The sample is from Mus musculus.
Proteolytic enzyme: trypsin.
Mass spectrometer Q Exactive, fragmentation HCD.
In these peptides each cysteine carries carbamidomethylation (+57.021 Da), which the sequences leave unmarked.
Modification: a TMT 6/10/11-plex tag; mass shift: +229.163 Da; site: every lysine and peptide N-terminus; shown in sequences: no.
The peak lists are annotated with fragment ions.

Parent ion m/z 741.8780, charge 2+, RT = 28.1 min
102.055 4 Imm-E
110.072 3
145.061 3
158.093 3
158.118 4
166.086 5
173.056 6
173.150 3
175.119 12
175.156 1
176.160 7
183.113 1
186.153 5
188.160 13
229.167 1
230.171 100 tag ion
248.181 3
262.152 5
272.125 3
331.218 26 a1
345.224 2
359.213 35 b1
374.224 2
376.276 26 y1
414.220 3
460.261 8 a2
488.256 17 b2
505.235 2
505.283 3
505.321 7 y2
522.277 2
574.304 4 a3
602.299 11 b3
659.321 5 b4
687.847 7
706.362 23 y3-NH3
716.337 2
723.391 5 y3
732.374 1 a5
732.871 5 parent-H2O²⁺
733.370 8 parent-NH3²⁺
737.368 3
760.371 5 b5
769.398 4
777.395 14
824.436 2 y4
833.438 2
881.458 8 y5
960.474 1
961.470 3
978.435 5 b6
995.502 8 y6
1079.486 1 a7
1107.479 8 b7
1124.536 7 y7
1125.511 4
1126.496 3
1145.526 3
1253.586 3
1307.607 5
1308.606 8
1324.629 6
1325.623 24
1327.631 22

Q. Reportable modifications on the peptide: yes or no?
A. Yes, as follows: dioxidation on W6.

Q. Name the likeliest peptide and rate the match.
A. EENGTW[Dioxidation]EK
ID confidence: probable, 90%